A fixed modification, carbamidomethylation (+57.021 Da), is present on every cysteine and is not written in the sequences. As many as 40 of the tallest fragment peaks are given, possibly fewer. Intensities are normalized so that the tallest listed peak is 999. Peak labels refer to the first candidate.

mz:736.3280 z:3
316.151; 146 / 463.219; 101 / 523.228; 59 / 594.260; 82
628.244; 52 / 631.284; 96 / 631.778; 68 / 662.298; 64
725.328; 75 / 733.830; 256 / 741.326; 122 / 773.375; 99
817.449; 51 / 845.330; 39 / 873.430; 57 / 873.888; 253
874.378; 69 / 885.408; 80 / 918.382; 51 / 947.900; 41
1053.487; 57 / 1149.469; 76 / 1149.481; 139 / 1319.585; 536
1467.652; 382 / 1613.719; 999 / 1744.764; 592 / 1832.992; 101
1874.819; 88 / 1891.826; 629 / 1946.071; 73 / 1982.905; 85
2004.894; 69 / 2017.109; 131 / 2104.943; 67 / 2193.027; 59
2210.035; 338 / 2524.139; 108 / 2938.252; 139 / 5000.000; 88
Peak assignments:
* 316.151 = b_3
* 463.219 = b_4
* 523.228 = y_4
* 594.260 = b_5
* 631.284 = y_15^3
* 631.778 = y_10^2
* 733.830 = y_12^2
* 741.326 = b_6
* 773.375 = y_6
* 1149.481 = y_9
* 1319.585 = y_11
* 1613.719 = y_13
* 1744.764 = y_14
* 1874.819 = y_15-NH3
* 1891.826 = y_15
First choice: SDIFMFFGIDCTHITCSR
Probability correct: 99%
Alternative assignments: n/a
Modified residues: only the fixed ones
Chemical formula: C96H143N25O29S3
Calculated mass: 2205.9646 Da
Error: -1.1 ppm
Intensity explained: 61%
Precursor neutral mass: 2205.962 Da

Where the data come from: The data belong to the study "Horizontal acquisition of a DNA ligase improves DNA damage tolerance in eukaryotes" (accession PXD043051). organism=Adineta vaga. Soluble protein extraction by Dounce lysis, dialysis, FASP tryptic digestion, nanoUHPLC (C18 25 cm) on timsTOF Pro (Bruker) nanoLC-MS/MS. Experimental condition: material: whole animal soluble protein extract. Proteins were proteolysed with trypsin. The mass spectrometer used for acquisition was timsTOF Pro.